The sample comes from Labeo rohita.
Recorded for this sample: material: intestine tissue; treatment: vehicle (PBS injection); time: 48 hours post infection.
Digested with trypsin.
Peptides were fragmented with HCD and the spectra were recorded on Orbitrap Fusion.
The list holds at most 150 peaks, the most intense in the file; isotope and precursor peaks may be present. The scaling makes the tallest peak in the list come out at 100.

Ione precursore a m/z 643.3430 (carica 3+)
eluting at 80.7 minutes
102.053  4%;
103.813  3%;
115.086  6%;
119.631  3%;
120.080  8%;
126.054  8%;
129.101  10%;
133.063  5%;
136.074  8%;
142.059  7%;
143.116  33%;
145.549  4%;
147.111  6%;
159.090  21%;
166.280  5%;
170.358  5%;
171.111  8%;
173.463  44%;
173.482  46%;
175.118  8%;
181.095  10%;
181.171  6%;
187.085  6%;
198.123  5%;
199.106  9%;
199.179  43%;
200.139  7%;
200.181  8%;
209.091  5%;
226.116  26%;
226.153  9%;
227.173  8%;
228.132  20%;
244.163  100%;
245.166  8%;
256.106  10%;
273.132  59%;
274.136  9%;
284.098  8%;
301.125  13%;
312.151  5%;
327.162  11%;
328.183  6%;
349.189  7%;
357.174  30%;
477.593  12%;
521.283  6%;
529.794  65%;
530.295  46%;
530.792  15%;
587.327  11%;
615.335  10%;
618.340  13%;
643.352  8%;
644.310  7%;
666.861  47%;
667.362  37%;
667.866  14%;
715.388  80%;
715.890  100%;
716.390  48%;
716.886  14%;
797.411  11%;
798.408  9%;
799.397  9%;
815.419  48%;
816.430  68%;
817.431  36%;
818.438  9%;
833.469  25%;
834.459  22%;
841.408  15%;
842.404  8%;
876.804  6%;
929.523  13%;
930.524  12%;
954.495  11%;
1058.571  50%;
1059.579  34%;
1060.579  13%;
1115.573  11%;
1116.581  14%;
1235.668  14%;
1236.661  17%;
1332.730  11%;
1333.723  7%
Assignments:
- 175.118: y1
- 841.408: y7
- 954.495: y8
- 1235.668: y11
- 618.340: y11²⁺
- 1332.730: y12
- 666.861: y12²⁺
- 715.388: y13²⁺
- 301.125: b2
- 284.098: b2-NH3
- 273.132: a2
- 102.053: immonium E
- 159.090: immonium W
- 274.136: a2+i
- 667.362: y12²⁺+i
- 667.866: y12²⁺+2i
- 715.890: y13²⁺+i
- 716.390: y13²⁺+2i
- 716.886: y13²⁺+3i
- 842.404: y7+i
- 1236.661: y11+i
- 1333.723: y12+i
Likeliest peptide: NWPTPPPALIEASEHLR
Probability: 90%
Next best: none
Mods: none
Theoretical neutral mass: 1926.9952 Da
Mass error: +6.2 ppm
Bonds covered: 7 of 16
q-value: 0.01
Residues the ladder does not order: N1-W2, P3-T4, P7-L9, E11-L16